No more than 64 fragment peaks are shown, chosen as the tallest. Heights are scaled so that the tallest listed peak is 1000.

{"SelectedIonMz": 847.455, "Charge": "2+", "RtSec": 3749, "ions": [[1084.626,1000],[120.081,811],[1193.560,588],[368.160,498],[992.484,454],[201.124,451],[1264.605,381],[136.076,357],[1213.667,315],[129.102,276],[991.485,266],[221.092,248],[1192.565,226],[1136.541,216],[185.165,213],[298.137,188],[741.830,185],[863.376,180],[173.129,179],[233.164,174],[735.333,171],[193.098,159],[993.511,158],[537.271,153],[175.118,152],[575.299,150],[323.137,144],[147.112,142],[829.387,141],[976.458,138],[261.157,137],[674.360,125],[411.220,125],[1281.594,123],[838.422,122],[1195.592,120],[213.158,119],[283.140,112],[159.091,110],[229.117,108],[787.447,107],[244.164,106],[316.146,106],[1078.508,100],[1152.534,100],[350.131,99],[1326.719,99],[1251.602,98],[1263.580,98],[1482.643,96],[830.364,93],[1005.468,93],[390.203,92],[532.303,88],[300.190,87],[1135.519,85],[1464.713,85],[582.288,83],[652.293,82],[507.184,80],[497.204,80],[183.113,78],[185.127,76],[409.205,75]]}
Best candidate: GYFIEPTVILTTDPK
How sure: 0.99
Lower-ranked matches: none
Modifications: none
Chemical formula: C80H124N16O24
Monoisotopic mass: 1692.8974 Da
Bonds covered: 8 of 14
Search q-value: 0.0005
Measured neutral mass: 1692.895 Da
Order not shown by the fragments: G1-Y2, P6-V8, L10-D13
Matched peaks:
  120.081 immonium F
  129.102 y(1)-H2O
  136.076 immonium Y
  147.112 y(1)
  193.098 a(2)
  221.092 b(2)
  244.164 y(2)
  368.160 b(3)
  390.203 internal FIE
  674.360 y(6)
  787.447 y(7)
  1084.626 y(10)
  1213.667 y(11)

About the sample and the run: Sample: Maribacter sp. MAR_2009_72. Recorded for this sample: strain: MAR_2009_72 (DSM 29384); material: cells; medium: HaHa_100V with 0.3 g/L casamino acids; treatment: galactose; dose: 2 g/L; time: harvest at OD600 0.25. Cleavage enzyme: trypsin. Data were collected with HCD fragmentation on Q Exactive HF.